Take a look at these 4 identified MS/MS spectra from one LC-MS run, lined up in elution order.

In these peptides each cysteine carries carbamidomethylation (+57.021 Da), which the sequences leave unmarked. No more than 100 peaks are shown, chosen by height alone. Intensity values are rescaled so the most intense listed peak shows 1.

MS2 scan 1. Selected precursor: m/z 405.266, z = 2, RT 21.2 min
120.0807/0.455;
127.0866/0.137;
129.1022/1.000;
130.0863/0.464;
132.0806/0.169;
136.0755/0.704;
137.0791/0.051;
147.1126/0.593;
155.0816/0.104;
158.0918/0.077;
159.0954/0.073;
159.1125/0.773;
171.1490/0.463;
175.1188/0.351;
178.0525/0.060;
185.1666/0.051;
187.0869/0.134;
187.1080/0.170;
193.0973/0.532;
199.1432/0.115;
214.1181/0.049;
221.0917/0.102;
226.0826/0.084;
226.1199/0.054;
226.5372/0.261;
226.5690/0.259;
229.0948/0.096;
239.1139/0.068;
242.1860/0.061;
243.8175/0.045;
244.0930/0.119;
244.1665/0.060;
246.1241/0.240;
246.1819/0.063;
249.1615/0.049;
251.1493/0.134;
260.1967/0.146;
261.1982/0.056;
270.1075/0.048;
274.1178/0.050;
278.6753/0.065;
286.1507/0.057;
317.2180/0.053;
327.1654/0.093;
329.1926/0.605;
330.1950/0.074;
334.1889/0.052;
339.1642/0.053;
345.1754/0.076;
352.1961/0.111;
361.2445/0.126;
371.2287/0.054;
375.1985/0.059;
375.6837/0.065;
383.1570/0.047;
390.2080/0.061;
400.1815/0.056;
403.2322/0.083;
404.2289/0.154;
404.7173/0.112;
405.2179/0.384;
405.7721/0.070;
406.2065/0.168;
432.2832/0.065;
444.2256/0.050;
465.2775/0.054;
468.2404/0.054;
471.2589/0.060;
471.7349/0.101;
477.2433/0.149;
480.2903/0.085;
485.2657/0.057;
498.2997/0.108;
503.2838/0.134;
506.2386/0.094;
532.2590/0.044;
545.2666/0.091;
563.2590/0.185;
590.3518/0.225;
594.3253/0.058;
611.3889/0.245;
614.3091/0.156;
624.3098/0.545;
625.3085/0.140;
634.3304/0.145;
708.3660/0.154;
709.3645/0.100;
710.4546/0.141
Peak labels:
147.11 y1
260.20 y2
361.24 y3
498.30 y4
611.39 y5
710.45 y6
199.14 b2
129.10 y1-H2O
130.09 y1-NH3
242.19 y2-H2O
480.29 y4-H2O
171.15 a2
261.20 y2 M+1
Suggested sequence: VVIHTLK - very high, 99%
Modified residues: none; Monoisotopic mass: 808.5171 Da; Protein: Purine nucleoside phosphorylase (Ferpe_0787, H9UBL1); Neutral mass: 808.517 Da

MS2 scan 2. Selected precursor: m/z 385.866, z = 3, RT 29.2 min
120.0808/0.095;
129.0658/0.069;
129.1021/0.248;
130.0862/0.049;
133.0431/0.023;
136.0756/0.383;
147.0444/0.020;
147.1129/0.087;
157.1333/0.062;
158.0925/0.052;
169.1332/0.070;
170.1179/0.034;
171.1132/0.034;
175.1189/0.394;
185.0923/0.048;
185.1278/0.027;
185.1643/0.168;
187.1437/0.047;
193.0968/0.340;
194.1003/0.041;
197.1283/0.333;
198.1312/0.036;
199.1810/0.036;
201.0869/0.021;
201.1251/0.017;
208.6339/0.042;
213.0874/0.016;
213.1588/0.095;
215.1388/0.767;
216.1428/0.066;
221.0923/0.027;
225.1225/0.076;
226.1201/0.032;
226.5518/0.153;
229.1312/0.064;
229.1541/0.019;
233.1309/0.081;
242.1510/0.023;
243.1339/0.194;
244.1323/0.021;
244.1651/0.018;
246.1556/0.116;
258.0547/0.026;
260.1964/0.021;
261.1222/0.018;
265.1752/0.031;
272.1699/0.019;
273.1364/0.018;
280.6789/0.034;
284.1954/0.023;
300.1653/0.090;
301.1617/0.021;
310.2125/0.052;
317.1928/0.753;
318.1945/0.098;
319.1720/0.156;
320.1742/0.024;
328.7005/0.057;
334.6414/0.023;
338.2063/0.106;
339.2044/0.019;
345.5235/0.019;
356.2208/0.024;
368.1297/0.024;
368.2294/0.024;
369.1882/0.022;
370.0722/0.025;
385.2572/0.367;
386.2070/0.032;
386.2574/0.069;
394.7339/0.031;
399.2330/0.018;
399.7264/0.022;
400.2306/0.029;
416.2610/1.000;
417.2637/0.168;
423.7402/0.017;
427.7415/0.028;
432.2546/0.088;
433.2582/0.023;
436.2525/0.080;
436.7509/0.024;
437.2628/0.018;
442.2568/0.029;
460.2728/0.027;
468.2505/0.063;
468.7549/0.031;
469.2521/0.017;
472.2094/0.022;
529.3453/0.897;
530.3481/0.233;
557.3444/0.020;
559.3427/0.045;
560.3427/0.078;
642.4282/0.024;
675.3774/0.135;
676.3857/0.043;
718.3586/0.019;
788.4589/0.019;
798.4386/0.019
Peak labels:
175.12 y1
319.17 y3
432.25 y4
560.34 y5
280.68 y5++
675.38 y6
788.46 y7
394.73 y7++
468.25 y8++
221.09 b2
368.13 b3
158.09 y1-NH3
301.16 y3-H2O
272.17 y5-NH3++
436.25 y8-CH4SO++
193.10 a2
136.08 Imm-Y
194.10 a2 M+1
320.17 y3 M+1
433.26 y4 M+1
436.75 y8-CH4SO++ M+1
468.75 y8++ M+1
469.25 y8++ M+2
676.39 y6 M+1
Suggested sequence: GYM[+15.9949]IDKLGSR - very high, 99%
Modified residues: oxidation on M3; Monoisotopic mass: 1154.5754 Da; Protein: Zn-dependent protease-like protein (Ferpe_1909, H9UEL5); Neutral mass: 1154.576 Da
Likely interfering peptide: EIIVAAR (2+, m/z 386.24): b2 243.13, y2 246.16, y3 317.19, y4 416.26, y5 529.35, y6 642.43

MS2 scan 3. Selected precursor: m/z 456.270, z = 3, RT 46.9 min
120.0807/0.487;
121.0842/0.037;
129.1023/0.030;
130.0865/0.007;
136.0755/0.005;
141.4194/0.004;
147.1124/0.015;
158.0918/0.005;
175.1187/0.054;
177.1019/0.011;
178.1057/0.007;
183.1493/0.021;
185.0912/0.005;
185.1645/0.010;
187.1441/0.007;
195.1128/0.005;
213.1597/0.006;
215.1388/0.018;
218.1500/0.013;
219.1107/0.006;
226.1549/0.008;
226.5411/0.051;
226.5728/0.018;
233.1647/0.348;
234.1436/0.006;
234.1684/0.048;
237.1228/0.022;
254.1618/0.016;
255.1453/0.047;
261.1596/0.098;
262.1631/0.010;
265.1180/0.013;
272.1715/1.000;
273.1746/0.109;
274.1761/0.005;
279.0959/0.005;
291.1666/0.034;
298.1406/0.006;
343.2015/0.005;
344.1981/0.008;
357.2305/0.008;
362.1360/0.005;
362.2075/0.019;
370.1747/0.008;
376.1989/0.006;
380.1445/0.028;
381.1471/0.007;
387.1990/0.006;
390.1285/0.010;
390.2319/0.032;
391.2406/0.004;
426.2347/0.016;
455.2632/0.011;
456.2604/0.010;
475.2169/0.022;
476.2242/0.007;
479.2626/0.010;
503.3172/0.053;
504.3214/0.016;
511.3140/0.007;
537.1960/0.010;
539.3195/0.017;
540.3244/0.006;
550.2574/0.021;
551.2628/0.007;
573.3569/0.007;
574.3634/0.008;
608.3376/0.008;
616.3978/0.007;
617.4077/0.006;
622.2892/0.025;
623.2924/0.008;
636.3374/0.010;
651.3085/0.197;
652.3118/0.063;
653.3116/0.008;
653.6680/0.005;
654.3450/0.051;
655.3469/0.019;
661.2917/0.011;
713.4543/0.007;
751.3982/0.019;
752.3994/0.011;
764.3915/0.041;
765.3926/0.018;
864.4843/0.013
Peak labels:
147.11 y1
234.14 y2
291.17 y3
390.23 y4
503.32 y5
616.40 y6
713.45 y7
357.23 y7++
226.15 b2
426.23 b4
539.32 b5
654.35 b6
751.40 b7
376.20 b7++
864.48 b8
129.10 y1-H2O
130.09 y1-NH3
261.16 b5-H2O++
636.34 b6-H2O
504.32 y5 M+1
540.32 b5 M+1
655.35 b6 M+1
752.40 b7 M+1
Suggested sequence: KPEAIDPILVGSK - high, 90%
Modified residues: none; Monoisotopic mass: 1365.7868 Da; Protein: Zn-dependent protease-like protein (Ferpe_1908, H9UEL4); Neutral mass: 1365.788 Da
Likely interfering peptide: FLTYDPR (2+, m/z 456.23): y1 175.12, y2 272.17, b3 362.21, y3 387.20, y5 651.31, y6 764.39

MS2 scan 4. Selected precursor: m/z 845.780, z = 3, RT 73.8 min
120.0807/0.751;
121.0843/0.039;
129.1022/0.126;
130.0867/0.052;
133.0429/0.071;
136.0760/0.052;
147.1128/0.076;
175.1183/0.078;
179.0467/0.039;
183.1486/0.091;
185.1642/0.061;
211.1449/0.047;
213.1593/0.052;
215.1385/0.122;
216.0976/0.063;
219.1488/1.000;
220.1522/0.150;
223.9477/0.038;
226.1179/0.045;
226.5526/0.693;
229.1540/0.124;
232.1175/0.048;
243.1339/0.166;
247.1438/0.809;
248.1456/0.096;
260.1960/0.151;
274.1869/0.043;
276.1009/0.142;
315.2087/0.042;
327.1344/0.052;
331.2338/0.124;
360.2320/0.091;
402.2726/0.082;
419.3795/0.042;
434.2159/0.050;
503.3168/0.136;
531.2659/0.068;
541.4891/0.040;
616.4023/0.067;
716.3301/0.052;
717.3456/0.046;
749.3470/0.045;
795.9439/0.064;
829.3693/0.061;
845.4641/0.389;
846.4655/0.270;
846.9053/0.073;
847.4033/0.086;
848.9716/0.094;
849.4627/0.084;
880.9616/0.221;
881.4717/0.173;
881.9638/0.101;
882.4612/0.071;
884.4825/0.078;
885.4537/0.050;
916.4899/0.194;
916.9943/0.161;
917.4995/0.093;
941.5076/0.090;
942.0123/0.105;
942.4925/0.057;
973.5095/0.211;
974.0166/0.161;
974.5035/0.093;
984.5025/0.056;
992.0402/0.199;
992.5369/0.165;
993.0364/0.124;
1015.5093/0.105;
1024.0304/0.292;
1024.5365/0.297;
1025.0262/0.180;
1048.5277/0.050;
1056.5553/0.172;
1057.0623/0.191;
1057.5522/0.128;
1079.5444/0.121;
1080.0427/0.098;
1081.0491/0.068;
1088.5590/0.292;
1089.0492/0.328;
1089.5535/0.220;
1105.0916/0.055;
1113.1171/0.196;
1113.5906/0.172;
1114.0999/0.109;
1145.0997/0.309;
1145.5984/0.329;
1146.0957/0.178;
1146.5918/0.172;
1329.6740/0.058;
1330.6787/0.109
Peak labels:
147.11 y1
260.20 y2
331.23 y3
402.27 y4
503.32 y5
616.40 y6
880.96 y17++
916.49 y18++
973.51 y19++
1024.03 y20++
1088.56 y21++
1145.10 y22++
247.14 b2
360.23 b3
129.10 y1-H2O
130.09 y1-NH3
848.97 y17-CH4SO++
884.48 y18-CH4SO++
941.51 y19-CH4SO++
992.04 y20-CH4SO++
1015.51 y20-NH3++
1056.56 y21-CH4SO++
1079.54 y21-H2O++
219.15 a2
185.16 int. VI-CO
213.16 int. VI
215.14 int. IT
216.10 int. TN
243.13 int. IE
120.08 Imm-F
121.08 Imm-F M+1
220.15 a2 M+1
248.15 b2 M+1
916.99 y18++ M+1
917.50 y18++ M+2
942.01 y19-CH4SO++ M+1
974.02 y19++ M+1
992.54 y20-CH4SO++ M+1
993.04 y20-CH4SO++ M+2
1024.54 y20++ M+1
1057.06 y21-CH4SO++ M+1
1080.04 y21-H2O++ M+1
1145.60 y22++ M+1
1146.10 y22++ M+2
1146.59 y22++ M+3
Suggested sequence: FVIETNAGNTVREGM[+15.9949]GNIITAALK - very high, 99%
Modified residues: oxidation on M15; Monoisotopic mass: 2534.3163 Da; Protein: ABC-type dipeptide transport system, periplasmic component (Ferpe_1837, H9UEE5); Neutral mass: 2534.318 Da

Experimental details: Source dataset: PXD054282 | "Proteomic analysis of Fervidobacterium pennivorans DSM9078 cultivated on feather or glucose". The sample originates from Fervidobacterium pennivorans DSM 9078. Proteolysis: trypsin. Spectra from Orbitrap Exploris 480.